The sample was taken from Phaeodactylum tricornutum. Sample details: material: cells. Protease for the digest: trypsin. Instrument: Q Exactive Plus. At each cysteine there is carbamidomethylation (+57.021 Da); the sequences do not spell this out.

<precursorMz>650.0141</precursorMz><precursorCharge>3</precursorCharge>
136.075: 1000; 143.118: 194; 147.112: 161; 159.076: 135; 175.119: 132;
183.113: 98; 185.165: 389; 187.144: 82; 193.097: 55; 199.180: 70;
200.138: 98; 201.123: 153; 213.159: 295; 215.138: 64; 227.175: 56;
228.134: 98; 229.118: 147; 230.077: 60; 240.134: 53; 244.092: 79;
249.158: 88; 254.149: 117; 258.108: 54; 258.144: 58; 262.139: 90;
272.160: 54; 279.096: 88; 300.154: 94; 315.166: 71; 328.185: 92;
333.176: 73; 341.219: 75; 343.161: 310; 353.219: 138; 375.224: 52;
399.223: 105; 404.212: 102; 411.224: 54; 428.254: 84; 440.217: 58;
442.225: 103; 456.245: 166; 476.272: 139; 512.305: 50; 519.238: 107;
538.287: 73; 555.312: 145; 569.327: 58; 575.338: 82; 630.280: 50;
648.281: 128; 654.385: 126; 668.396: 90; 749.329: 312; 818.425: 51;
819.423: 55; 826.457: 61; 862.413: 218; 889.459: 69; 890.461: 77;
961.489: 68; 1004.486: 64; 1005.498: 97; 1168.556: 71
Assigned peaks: y1 +K at 147.112 | y2 +D at 262.139 | y3 +L at 375.224 | y4 +T at 476.272 | y5 +V at 575.338 | y7 +NE at 818.425 | y8 +A at 889.459 | y9 +D at 1004.486 | b2 +LD at 229.118 | b3 +N at 343.161 | b4 +L at 456.245 | b5 +I at 569.327 | b6 +V at 668.396 | a2 at 201.123 | a3 at 315.166 | int NLI at 341.219 | Imm-Y at 136.075 | y8 iso1 at 890.461
Proposed sequence: LDNLIVLYDANEVTLDK
P(correct): 99%
Calculated mass: 1947.0201 Da
Source protein: Transketolase (PTTT1_LOCUS46362, A0A8J9SVE5)
Protein's organism: Phaeodactylum tricornutum
Residues whose order the peaks leave open: L1-D2, L7-Y8, N11-E12